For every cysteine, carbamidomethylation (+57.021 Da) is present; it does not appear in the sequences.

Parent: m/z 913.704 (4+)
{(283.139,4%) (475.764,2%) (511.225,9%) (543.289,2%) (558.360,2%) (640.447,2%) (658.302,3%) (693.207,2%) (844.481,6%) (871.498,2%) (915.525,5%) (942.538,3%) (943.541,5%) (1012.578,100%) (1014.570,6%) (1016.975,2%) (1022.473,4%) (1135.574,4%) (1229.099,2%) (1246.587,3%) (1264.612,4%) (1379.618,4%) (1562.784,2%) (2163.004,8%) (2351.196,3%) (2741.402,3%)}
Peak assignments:
mz,ion
558.360,y6
844.481,y9 +NTA
915.525,y10 +A
1012.578,y11 +P
1022.473,b9
1135.574,b10 +L
1264.612,b11 +E
1379.618,b12 +D
1016.975,b17^2
1246.587,b11-18
283.139,internal PAN
Best candidate: KALDQYSDTLEDYKSFQELFSMPANTAAGLGLK (0.90)
Modifications: none
Calculated mass: 3650.7814 Da
Species: Nitrososphaera viennensis
Order not fixed by the main ion series: K1-T9, Y13-Q17, E18-M22, N25-A27, A28-K33

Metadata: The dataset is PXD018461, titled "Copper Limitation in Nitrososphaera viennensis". Derived from Nitrososphaera viennensis EN76. The sample: strain: EN76; material: cells; treatment: copper limitation (TETA chelator); time: 13 days; extract: TRIzol protein extract. The protein sample was treated with trypsin for digestion. Instrument = Q Exactive Plus. Fragment m/z values are singly charged equivalents where a charge could be assigned, and as recorded otherwise.